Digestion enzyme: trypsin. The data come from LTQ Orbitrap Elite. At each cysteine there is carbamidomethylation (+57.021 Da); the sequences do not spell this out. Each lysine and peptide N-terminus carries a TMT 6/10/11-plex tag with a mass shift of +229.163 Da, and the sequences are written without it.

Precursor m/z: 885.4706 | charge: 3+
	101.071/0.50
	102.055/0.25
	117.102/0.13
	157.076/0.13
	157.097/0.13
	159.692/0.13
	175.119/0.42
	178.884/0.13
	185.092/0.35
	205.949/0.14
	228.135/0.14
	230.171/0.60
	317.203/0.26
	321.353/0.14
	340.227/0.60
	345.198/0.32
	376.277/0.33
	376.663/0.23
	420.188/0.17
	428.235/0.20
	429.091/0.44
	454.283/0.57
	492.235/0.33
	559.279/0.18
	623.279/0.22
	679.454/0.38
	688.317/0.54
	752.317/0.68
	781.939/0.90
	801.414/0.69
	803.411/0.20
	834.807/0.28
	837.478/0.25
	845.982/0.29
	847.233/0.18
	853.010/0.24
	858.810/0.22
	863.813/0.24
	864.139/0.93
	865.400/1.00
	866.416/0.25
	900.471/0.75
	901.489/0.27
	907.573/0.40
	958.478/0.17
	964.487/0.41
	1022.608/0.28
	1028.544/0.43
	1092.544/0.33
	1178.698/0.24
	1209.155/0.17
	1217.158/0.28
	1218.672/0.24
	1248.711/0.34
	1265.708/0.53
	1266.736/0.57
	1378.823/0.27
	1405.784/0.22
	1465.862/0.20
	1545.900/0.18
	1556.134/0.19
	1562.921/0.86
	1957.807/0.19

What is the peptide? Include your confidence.
DM(+15.99)MELVQPSISGVDLDKFR
Certainty: 95%
Other candidates: n/a

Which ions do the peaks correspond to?
865.400,b(5)
864.139,precursor-CH4SO³⁺
781.939,y(12)²⁺
900.471,b(6)-CH4SO
752.317,b(4)
230.171,tag ion
340.227,y(3)²⁺
454.283,y(5)²⁺
688.317,b(4)-CH4SO
1265.708,y(9)
101.071,Q immonium
175.119,y(1)
964.487,b(6)
907.573,y(5)
679.454,y(3)
492.235,b(2)
1092.544,b(7)
345.198,b(1)
845.982,y(13)²⁺
317.203,a(1)
102.055,E immonium
623.279,b(3)
428.235,b(2)-CH4SO
559.279,b(3)-CH4SO

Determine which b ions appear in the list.
b1, b2, b3, b4, b5, b6 and b7.

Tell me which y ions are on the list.
y1, y3, y5, y9, y12 and y13.